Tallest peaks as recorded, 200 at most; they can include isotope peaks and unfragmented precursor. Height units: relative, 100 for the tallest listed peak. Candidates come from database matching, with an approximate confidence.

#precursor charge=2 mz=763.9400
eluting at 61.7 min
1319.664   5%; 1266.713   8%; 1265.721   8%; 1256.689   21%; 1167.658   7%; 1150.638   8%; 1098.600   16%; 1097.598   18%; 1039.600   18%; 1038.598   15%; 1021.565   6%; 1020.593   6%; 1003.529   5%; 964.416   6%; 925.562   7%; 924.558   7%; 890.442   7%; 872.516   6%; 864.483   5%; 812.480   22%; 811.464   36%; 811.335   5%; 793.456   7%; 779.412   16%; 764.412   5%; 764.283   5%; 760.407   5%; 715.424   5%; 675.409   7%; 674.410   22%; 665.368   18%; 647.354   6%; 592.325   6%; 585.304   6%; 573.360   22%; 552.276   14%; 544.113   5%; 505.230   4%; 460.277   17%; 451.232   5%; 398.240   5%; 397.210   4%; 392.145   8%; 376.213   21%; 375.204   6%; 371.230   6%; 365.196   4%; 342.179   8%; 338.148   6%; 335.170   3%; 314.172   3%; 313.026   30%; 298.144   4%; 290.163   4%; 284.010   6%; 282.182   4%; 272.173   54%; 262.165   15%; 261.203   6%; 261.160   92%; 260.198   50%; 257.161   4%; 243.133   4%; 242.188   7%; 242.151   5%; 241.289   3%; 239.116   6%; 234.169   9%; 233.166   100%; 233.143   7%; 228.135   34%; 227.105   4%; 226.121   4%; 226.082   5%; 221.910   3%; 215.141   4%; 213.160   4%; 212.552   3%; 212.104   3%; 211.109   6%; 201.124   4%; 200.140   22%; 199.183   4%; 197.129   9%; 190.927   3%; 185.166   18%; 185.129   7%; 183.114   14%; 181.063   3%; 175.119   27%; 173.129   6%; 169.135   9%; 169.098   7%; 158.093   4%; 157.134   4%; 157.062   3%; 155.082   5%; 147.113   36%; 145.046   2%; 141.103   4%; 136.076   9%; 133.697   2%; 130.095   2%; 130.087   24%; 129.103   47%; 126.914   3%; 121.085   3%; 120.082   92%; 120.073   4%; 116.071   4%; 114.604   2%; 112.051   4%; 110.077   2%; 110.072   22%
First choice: FLVQNIHTLAELK at M+1 (confidence 70%); alternatively FLVQ(deam)NIHTLAELK (confidence 15%)
Taxon: Homo sapiens
Precursor neutral mass: 1525.865 Da (M+1 peak)
Annotation under the best match: 147.11 is y1, 260.20 is y2, 460.28 is y4, 573.36 is y5, 674.41 is y6, 811.46 is y7, 924.56 is y8, 1038.60 is y9, 1265.72 is y11, 261.16 is b2, 715.42 is b6, 129.10 is y1-H2O, 130.09 is y1-NH3, 242.19 is y2-H2O, 371.23 is y3-H2O, 793.46 is y7-H2O, 1020.59 is y9-H2O, 1021.57 is y9-NH3, 585.30 is b5-NH3, 233.17 is a2, 157.13 is internal LA-CO, 185.13 is internal LA, 185.17 is internal LV-CO, 197.13 is internal TL-H2O, 200.14 is internal VQ-CO, 213.16 is internal LV, 215.14 is internal TL, 228.14 is internal VQ, 239.12 is internal HT, 243.13 is internal EL, 314.17 is internal LAE, 342.18 is internal VQN, 365.20 is internal NIH, 110.07 is imm H, 120.08 is imm F, 121.09 is imm F M+1, 234.17 is a2 M+1, 261.20 is y2 M+1, 262.17 is b2 M+1, 675.41 is y6 M+1, 925.56 is y8 M+1, 1039.60 is y9 M+1

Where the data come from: This sample is of Homo sapiens origin. The digestion used trypsin. Fragment ions were generated by HCD.